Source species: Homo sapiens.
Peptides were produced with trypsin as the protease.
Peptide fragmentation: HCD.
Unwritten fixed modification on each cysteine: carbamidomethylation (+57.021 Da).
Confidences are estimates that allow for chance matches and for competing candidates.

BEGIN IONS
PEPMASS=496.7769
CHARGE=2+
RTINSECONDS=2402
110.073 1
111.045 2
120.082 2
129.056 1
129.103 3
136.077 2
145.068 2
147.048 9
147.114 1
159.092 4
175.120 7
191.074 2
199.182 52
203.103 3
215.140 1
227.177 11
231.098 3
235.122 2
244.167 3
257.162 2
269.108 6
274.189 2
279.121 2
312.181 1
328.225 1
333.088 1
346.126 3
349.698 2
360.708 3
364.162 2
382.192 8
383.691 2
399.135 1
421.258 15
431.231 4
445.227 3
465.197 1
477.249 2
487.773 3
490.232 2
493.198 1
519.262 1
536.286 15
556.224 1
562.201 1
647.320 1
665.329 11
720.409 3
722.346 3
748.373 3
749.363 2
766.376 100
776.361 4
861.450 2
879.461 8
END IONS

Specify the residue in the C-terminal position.
Arginine [R].

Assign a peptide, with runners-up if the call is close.
1. LITEDFVR [90%]

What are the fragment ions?
y1 at 175.120, y2 at 274.189, y3 at 421.258, y4 at 536.286, y5 at 665.329, y6 at 766.376, y6++ at 383.691, y7 at 879.461, b2 at 227.177, b3 at 328.225, y2-NH3 at 257.162, y4-NH3 at 519.262, y5-H2O at 647.320, y6-H2O at 748.373, y7-H2O at 861.450, y7-H2O++ at 431.231, a2 at 199.182, parent-H2O++ at 487.773, TE-CO internal at 203.103, IT internal at 215.140, TE internal at 231.098, TED internal at 346.126, TEDF internal at 493.198, Imm-F at 120.082

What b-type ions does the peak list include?
b2 and b3.

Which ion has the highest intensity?
The peak at m/z 766.376 is y6: the last 6 residues (TEDFVR), charge 1+.

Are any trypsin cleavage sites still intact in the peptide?
No site was missed.